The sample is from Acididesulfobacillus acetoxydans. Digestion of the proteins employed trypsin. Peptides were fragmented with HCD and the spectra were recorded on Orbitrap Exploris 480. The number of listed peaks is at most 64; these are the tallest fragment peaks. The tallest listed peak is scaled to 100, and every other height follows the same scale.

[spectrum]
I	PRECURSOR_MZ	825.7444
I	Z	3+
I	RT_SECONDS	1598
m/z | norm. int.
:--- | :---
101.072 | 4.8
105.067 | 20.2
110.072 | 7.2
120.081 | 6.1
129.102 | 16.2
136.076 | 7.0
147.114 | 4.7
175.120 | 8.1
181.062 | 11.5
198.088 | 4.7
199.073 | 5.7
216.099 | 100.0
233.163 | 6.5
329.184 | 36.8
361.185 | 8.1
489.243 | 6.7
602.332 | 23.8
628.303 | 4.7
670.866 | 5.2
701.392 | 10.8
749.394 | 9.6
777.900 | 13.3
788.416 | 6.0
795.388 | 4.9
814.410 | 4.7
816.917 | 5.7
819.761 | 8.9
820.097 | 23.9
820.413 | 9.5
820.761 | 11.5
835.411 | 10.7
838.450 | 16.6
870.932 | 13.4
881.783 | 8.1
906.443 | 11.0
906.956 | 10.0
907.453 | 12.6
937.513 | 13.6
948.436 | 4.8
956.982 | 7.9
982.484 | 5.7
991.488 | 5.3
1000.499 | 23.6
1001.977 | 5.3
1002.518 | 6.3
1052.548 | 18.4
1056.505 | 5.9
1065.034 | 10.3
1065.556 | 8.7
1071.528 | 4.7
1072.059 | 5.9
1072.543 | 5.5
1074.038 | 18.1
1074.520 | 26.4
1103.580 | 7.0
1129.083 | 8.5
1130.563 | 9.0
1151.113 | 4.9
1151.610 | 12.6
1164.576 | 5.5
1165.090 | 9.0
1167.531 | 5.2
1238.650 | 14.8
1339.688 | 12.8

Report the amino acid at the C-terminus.
Arginine, i.e. R.

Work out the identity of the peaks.
| m/z | ion |
|---|---|
| 175.120 | y1 +R |
| 361.185 | y3 +GE |
| 489.243 | y4 +Q |
| 602.332 | y5 +L |
| 701.392 | y6 +V |
| 838.450 | y7 +H |
| 937.513 | y8 +V |
| 1052.548 | y9 +D |
| 1151.610 | y10 +V |
| 1238.650 | y11 +S |
| 1339.688 | y12 +T |
| 777.900 | y14(2+) +SQ |
| 835.411 | y15(2+) +D |
| 870.932 | y16(2+) +A |
| 906.443 | y17(2+) +A |
| 956.982 | y18(2+) +T |
| 1000.499 | y19(2+) +S |
| 1074.038 | y20(2+) +F |
| 1130.563 | y21(2+) +I |
| 216.099 | b2 +SQ |
| 329.184 | b3 +I |
| 991.488 | y19-H2O(2+) |
| 1065.034 | y20-H2O(2+) |
| 198.088 | b2-H2O |
| 199.073 | b2-NH3 |
| 101.072 | imm. Q |
| 110.072 | imm. H |
| 120.081 | imm. F |

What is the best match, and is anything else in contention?
SQIFSTAADSQTSVDVHVLQGER
Confidence: confident

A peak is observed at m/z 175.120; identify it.
m/z: 175.120 | Ion: y1 | Description: the last residue (R), charge 1+

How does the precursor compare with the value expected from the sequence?
The m/z calculates to 825.7419, so the error is +3.1 ppm.